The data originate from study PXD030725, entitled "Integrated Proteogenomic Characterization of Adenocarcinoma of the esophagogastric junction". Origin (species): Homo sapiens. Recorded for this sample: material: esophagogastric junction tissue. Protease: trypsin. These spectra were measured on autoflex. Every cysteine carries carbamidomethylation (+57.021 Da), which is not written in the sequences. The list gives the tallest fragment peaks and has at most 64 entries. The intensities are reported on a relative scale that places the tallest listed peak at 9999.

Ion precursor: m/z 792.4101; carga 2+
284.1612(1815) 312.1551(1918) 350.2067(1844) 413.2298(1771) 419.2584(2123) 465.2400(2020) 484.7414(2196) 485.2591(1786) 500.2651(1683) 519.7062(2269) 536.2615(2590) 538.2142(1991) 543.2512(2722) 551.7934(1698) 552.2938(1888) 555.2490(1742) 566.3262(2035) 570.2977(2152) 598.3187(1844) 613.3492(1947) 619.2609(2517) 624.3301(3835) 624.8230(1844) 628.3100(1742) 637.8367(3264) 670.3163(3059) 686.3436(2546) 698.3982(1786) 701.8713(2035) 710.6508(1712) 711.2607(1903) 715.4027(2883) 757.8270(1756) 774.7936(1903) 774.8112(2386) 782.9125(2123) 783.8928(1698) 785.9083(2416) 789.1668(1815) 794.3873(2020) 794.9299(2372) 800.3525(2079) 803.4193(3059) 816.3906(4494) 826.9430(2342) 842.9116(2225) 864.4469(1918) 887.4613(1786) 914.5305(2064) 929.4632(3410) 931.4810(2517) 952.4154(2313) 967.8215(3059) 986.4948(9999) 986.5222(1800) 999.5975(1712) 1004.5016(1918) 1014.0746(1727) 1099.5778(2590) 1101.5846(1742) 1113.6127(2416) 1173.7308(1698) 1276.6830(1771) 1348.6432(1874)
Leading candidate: VVQCISELGIFGVY
Conf.: moderate, 65%
Identified fragments: y5 at 598.3187; b7 at 816.3906; b8 at 929.4632; b9 at 986.4948; b10 at 1099.5778; b6-NH3 at 670.3163; prec-NH3 2+ at 783.8928